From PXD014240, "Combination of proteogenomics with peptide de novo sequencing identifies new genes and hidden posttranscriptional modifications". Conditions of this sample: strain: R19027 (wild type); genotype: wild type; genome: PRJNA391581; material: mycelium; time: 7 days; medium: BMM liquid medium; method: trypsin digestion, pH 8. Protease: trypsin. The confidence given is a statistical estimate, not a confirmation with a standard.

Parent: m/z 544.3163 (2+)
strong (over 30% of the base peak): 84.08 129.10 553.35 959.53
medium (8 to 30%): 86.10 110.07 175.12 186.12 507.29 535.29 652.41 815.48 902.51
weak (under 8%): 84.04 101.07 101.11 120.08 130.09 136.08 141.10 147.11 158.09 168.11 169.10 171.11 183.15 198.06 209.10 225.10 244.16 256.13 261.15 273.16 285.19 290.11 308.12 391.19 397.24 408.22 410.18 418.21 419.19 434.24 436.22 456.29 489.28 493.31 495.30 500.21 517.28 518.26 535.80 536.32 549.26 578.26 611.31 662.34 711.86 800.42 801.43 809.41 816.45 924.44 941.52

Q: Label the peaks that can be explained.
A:
y1 175.12
y4 456.29
y5 553.35
y6 652.41
y7 815.48
y8 902.51
y9 959.53
b2 186.12
b3 273.16
b4 436.22
b5 535.29
b8 800.42
y1-NH3 158.09
y5-NH3 536.32
y9-H2O 941.52
b2-H2O 168.11
b2-NH3 169.10
b3-NH3 256.13
b4-H2O 418.21
b4-NH3 419.19
b5-H2O 517.28
b5-NH3 518.26
a1 101.11
a4 408.22
a5 507.29
precursor-NH3(2+) 535.80
int GSY-H2O 290.11
int GSY 308.12
immonium K-NH3 84.08
immonium L/I 86.10
immonium Y 136.08

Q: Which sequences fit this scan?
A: KGSYVPPALR (confidence 99%)

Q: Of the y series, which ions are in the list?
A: y1, y4, y5, y6, y7, y8 and y9.

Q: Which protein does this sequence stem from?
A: Eukaryotic translation initiation factor 3 subunit G (TIF35, A0A8S8ZI07), residues 185 to 194.